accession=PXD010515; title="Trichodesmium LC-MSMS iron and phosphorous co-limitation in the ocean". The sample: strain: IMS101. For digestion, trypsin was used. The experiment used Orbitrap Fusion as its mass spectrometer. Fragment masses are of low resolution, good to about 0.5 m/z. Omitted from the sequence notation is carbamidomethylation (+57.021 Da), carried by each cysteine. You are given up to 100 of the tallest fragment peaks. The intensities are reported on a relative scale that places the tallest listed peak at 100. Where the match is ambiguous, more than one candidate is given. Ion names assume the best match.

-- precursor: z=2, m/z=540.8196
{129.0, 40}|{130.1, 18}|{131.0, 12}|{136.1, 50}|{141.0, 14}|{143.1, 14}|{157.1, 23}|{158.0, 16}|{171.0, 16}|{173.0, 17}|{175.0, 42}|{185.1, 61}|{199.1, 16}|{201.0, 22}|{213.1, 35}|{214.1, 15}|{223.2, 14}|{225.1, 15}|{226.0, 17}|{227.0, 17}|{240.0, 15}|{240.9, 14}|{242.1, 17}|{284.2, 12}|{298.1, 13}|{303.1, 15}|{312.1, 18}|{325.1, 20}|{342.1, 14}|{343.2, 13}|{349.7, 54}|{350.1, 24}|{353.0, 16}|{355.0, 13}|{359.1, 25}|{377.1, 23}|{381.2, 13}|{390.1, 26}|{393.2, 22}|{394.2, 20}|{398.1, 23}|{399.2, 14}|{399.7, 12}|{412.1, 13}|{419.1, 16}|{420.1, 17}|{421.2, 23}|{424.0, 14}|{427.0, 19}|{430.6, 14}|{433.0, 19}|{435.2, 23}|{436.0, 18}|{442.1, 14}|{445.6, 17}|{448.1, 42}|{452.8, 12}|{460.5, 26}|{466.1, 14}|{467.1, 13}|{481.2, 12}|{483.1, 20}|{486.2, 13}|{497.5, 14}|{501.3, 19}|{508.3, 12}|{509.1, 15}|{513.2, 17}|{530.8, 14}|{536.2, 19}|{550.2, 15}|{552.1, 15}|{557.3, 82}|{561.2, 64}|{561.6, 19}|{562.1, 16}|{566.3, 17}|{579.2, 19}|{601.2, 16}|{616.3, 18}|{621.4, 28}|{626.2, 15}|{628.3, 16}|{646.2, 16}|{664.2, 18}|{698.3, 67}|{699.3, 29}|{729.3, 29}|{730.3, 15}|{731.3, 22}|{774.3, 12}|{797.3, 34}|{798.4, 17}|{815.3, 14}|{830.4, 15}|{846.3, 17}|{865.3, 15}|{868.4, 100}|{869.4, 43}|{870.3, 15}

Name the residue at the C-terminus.
Arginine [R].

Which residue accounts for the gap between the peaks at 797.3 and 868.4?
Peak-to-peak difference 71.1; matches alanine (A), residue mass 71.0.

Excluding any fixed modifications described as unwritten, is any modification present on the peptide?
No modifications to list.

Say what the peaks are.
| m/z | ion |
|---|---|
| 175.0 | y1 |
| 448.1 | y3 |
| 561.2 | y4 |
| 698.3 | y5 |
| 349.7 | y5²⁺ |
| 797.3 | y6 |
| 868.4 | y7 |
| 213.1 | b2 |
| 157.1 | y1-H2O |
| 185.1 | a2 |
| 699.3 | y5 iso1 |
| 798.4 | y6 iso1 |
| 869.4 | y7 iso1 |

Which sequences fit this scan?
VLAVHIWSR
Conf.: high

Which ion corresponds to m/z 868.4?
m/z 868.4, ion y7, the last 7 residues (AVHIWSR), charge 1+.

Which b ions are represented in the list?
b2.